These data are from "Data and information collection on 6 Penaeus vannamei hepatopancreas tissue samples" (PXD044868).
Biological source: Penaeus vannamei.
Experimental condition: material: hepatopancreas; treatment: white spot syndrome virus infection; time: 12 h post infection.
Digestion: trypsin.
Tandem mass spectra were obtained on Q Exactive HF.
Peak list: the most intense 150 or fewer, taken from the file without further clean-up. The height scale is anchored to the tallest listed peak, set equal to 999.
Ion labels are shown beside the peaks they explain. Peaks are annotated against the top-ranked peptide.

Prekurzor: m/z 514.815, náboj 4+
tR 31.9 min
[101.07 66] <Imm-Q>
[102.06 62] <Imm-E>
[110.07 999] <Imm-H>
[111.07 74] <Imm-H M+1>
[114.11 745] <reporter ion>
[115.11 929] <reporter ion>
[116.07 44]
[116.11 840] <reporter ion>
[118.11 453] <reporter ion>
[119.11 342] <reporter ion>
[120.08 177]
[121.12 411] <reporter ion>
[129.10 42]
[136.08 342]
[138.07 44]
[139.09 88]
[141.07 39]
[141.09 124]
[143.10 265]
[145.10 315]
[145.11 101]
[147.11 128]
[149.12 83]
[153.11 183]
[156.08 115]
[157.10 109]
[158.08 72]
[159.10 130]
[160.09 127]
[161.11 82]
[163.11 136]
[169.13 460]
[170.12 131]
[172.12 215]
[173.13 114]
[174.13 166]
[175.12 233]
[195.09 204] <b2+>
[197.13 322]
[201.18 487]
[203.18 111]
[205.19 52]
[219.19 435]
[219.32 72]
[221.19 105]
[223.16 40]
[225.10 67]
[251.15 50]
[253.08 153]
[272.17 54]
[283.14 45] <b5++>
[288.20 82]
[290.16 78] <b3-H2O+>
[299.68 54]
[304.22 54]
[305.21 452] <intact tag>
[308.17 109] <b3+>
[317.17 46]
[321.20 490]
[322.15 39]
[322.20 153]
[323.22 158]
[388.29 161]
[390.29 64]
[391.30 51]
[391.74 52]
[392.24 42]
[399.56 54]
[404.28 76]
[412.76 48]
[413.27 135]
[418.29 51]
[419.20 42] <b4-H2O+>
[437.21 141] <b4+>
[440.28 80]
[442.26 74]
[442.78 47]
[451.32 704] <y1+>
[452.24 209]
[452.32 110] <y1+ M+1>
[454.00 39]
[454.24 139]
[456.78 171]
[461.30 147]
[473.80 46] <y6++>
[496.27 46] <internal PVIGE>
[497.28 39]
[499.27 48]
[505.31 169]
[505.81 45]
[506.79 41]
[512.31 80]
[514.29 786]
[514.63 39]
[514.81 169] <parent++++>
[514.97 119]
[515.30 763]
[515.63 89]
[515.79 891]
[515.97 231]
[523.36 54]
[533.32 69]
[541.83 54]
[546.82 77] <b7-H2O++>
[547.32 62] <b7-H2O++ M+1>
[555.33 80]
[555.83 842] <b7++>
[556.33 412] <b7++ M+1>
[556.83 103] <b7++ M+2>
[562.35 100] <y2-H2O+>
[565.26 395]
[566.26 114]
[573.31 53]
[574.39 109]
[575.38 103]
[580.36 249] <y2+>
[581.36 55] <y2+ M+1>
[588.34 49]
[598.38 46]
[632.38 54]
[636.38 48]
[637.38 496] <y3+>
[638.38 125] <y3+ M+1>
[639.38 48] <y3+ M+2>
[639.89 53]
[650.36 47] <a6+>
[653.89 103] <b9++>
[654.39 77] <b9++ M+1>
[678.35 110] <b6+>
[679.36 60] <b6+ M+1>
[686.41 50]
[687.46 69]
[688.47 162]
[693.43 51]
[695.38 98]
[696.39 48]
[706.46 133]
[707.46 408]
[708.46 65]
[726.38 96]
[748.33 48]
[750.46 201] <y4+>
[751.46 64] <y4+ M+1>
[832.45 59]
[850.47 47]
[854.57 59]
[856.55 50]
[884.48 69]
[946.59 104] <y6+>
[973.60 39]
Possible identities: {"HGLEQIK(+304.21)PVIGEK(+304.21)": "secure, 99%"}
Mods: an iTRAQ 8-plex tag on K7 and an iTRAQ 8-plex tag on K13
Elemental formula: C79[13C]14H158N24[15N]2O25
Observed mass: 2055.231 Da
Order taken from the database: H1-G2, P8-V9